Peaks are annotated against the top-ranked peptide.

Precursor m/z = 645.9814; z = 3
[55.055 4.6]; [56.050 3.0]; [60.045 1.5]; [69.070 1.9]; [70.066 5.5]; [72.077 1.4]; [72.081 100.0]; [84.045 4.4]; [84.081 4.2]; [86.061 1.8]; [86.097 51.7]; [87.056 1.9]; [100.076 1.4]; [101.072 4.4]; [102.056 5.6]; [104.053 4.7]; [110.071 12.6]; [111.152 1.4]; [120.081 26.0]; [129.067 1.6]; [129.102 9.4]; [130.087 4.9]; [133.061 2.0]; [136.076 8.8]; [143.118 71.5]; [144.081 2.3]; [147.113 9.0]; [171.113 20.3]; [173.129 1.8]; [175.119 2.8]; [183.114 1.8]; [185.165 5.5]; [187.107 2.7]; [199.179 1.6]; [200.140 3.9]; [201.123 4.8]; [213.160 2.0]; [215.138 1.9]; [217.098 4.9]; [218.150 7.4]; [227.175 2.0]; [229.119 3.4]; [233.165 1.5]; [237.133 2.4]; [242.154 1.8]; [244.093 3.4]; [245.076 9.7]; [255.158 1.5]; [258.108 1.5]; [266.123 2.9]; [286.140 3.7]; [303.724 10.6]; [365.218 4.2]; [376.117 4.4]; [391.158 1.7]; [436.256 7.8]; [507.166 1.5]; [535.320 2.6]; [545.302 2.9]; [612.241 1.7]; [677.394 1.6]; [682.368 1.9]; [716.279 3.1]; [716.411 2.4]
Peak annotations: 147.113 y1 +K | 218.150 y2 +A | 365.218 y3 +F | 183.114 y3++ | 436.256 y4 +A | 535.320 y5 +V | 677.394 y7 +AA | 171.113 b2 +AV | 286.140 b3 +D | 129.102 y1-H2O | 130.087 y1-NH3 | 200.140 y2-H2O | 201.123 y2-NH3 | 143.118 a2 | 237.133 int. VH | 245.076 int. DE | 258.108 int. DAA | 266.123 int. HQ | 376.117 int. DEM | 60.045 immonium S | 72.081 immonium V | 84.045 immonium E-H2O | 84.081 immonium K-NH3 | 101.072 immonium Q | 102.056 immonium E | 104.053 immonium M | 110.071 immonium H | 120.081 immonium F
Peptide: AVDEMVHQSFDAAVAFAK
Probability correct: 90%
PTMs: none; Elemental formula: C86H130N22O27S; Share of listed intensity explained: 69%; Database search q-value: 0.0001; Species: Fructobacillus tropaeoli; Measured neutral mass: 1934.922 Da; Order not fixed by the main ion series: A1-V2, E4-D11

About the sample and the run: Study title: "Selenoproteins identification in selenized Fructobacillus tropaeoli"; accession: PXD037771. The analysed material came from Fructobacillus tropaeoli. The sample: strain: CRL 2034; material: cell-free extract; medium: MRSf; time: 24 h growth; extract: size-exclusion chromatography selenium peak fraction, trypsin digest. Digestion protease: trypsin. These are HCD spectra acquired on Q Exactive HF.